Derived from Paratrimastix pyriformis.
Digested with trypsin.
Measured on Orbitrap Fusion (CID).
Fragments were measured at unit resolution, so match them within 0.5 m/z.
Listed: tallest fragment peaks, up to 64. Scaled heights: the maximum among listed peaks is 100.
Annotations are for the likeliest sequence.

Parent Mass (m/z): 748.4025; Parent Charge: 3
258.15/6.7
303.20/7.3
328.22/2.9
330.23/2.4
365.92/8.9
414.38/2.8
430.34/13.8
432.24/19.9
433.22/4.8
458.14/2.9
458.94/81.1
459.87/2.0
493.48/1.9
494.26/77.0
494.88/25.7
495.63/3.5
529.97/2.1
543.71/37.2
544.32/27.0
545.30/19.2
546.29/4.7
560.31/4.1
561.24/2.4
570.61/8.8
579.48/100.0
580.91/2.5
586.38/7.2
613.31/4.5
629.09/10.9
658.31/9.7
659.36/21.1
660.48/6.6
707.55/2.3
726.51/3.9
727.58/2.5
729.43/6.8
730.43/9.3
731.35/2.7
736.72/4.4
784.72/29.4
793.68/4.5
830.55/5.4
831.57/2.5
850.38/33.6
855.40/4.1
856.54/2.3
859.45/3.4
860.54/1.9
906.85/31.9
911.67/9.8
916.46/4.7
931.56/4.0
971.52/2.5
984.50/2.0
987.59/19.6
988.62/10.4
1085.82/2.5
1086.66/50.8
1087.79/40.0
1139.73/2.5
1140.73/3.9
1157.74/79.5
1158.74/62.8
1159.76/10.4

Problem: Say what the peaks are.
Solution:
| m/z | ion |
|---|---|
| 303.20 | y2 |
| 430.34 | b6++ |
| 432.24 | y3 |
| 433.22 | y3 13C |
| 458.94 | b7++ |
| 494.26 | b8++ |
| 543.71 | b9++ |
| 545.30 | y4 |
| 546.29 | y4 13C |
| 560.31 | b3 |
| 579.48 | y10++ |
| 629.09 | y11++ |
| 658.31 | y5 |
| 659.36 | b4 |
| 660.48 | b4 13C |
| 707.55 | b12++ |
| 729.43 | y6 |
| 730.43 | b5 |
| 731.35 | b5 13C |
| 830.55 | y7 |
| 831.57 | y7 13C |
| 850.38 | b15++ |
| 859.45 | b6 |
| 860.54 | b6 13C |
| 906.85 | b16++ |
| 916.46 | b7 |
| 931.56 | y8 |
| 987.59 | b8 |
| 988.62 | b8 13C |
| 1086.66 | b9 |
| 1087.79 | b9 13C |
| 1157.74 | y10 |
| 1158.74 | y10 13C |

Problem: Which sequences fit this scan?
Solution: (+229.16)-C(+57.02)VAVAEGAVPETTALLEQR (confidence 99%)

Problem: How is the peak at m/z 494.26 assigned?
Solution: The peak at m/z 494.26 comes from b8++, that is, the first 8 residues (CVAVAEGA), charge 2+.

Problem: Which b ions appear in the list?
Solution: b3, b4, b5, b6, b7, b8, b9, b12, b15 and b16.

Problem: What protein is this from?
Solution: Aldehyde dehydrogenase (PAPYR_6856, A0ABQ8UEA7), residues 283 to 301.

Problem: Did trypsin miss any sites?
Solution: No missed cleavages.